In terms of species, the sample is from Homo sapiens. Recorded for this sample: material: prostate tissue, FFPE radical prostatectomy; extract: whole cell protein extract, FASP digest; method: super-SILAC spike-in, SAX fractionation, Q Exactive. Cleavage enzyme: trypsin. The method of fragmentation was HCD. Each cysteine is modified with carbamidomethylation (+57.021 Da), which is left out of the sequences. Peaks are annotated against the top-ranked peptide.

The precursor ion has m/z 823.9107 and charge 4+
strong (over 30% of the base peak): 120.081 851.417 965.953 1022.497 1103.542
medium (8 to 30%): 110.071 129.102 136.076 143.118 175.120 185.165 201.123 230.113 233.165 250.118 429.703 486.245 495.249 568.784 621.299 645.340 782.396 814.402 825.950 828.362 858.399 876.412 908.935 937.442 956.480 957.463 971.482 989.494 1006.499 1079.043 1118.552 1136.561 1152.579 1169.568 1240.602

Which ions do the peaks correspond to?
{"175.120": "y1", "645.340": "y5", "782.396": "y6", "1006.499": "y8", "1103.542": "y9", "1240.602": "y10", "851.417": "y14++", "908.935": "y15++", "937.442": "y16++", "965.953": "y17++", "1022.497": "y18++", "1079.043": "y19++", "1152.579": "y20++", "876.412": "b8", "989.494": "b9", "1136.561": "b10", "858.399": "b8-H2O", "971.482": "b9-H2O", "1118.552": "b10-H2O", "230.113": "a2", "110.071": "imm H", "120.081": "imm F", "136.076": "imm Y"}

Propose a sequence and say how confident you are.
QESYLGPTLFLLGGN(deam)SQFVHPSHHPEIMR
Certainty: 0.95

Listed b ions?
b8, b9 and b10.